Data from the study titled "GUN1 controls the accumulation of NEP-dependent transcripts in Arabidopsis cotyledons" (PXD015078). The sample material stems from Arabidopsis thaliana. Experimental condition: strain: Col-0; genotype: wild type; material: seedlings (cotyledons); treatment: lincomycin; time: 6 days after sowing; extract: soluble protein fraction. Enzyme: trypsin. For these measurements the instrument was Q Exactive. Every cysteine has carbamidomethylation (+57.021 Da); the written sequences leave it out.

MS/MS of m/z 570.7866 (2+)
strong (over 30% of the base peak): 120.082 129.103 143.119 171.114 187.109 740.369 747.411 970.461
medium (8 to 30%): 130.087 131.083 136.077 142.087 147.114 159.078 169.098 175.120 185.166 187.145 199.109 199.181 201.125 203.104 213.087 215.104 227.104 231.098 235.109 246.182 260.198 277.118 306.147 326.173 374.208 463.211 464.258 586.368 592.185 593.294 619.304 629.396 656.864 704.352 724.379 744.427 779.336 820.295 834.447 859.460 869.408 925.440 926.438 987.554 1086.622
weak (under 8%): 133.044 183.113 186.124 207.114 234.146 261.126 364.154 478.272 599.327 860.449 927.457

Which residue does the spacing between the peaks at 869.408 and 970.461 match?
Observed 101.053, residue mass 101.048, matched to threonine (T).

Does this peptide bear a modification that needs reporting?
Nope.

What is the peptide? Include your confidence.
AVTEFESMVK
Probability correct: 99%
Lower-ranked matches: none

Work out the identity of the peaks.
120.082 immonium F, 129.103 y1-H2O, 130.087 y1-NH3, 143.119 a2, 147.114 y1, 171.114 b2, 246.182 y2, 364.154 int(FES), 464.258 y4, 593.294 y5, 740.369 y6, 869.408 y7, 970.461 y8

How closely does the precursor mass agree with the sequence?
The calculated m/z equals 570.7839; accordingly, the error equals +4.7 ppm.

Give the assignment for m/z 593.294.
Ion: y5. m/z: 593.294. Corresponds to the last 5 residues (ESMVK), charge 1+.

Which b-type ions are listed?
b2.